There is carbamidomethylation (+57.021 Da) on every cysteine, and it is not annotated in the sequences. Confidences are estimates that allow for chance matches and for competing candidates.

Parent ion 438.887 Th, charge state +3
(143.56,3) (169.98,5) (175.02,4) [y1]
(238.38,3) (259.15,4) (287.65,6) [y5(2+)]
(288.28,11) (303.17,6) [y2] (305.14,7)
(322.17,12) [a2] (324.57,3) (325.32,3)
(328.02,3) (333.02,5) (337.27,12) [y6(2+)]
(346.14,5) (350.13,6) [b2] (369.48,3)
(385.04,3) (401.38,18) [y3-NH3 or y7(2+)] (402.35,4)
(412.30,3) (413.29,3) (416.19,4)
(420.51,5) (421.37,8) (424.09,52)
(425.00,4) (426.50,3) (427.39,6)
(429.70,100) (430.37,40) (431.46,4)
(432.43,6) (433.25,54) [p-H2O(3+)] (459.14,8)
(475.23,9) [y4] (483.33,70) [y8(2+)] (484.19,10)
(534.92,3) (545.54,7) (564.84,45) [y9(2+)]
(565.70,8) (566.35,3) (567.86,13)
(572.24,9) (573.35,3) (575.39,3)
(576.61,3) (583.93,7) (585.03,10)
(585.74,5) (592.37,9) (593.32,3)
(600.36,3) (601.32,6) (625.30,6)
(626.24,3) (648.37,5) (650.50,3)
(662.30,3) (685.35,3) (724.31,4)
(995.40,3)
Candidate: WYYEVVGDKR (confidence 99%)
Chemical formula: C62H87N15O17 | Cleavages seen: 7 of 9 | Protein: Acetyl-coenzyme A synthetase (KP509_20G073600, A0A8T2SH27) | Protein's organism: Ceratopteris richardii | Neutral mass: 1313.639 Da | Order not shown by the fragments: Y3-E4, G7-D8

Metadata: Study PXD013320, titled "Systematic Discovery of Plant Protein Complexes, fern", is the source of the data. The sample material stems from Ceratopteris richardii. Conditions of this sample: run type: fraction series; material: frond extract; extract: native extract, size exclusion chromatography. Enzymatic digestion was performed using trypsin. Run on Orbitrap Fusion. MS2 resolution: low (0.5 m/z tolerance).